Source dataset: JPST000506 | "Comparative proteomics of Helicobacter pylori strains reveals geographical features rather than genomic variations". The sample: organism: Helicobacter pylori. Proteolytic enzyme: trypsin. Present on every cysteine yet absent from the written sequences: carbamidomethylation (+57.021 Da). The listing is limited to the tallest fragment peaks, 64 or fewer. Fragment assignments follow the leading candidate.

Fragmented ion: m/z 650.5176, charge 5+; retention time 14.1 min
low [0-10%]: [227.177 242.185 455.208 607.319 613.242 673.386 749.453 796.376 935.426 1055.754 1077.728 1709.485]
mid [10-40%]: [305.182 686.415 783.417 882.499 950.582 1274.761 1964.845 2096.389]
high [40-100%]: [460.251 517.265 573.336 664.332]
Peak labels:
  305.182 y3 +GTK
  517.265 y5 +PD
  664.332 y6 +F
  783.417 b7
  882.499 b8 +V
  227.177 int. LL
  242.185 int. LK
Shortlist: {"TLLKPDDVMDGVASM(ox)IHEVGIEAM(ox)FPDGTK": 0.25, "TLLKPDDVM(ox)DGVASMIHEVGIEAM(ox)FPDGTK": 0.20, "TLLKPDDVM(ox)DGVASM(ox)IHEVGIEAMFPDGTK": 0.15}
These differ only in where the modification sits.